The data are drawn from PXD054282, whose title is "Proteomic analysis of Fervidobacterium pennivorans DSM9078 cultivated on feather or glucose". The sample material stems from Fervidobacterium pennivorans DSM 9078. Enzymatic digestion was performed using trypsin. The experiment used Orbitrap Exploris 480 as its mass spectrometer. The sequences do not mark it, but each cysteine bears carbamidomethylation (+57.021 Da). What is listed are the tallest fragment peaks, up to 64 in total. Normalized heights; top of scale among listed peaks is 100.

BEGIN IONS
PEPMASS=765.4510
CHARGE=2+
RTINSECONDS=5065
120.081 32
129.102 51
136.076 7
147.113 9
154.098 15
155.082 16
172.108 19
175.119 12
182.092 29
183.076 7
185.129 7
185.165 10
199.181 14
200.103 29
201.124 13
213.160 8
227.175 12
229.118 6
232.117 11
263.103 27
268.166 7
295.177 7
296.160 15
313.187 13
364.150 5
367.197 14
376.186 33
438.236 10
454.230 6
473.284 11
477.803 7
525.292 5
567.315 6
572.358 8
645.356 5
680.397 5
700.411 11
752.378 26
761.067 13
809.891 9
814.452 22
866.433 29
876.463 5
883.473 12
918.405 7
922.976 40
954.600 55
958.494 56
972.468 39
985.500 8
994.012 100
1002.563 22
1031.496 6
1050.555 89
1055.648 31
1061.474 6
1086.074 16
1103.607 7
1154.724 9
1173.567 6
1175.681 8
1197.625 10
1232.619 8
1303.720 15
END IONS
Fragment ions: 147.113 [y1], 954.600 [y9], 477.803 [y9(2+)], 1055.648 [y10], 1154.724 [y11], 263.103 [b2], 376.186 [b3], 129.102 [y1-H2O], 120.081 [Imm-F]
Candidates, best first:
#1 FDLVTPAGLDLLKK	90%
PTMs: none; Matched intensity: 22%; Source protein: Flagellar protein FliL (Ferpe_0037, H9U9K6); Protein positions: 125-138; Measured neutral mass: 1528.887 Da; Stretches of unproven order: F1-D2, P6-K13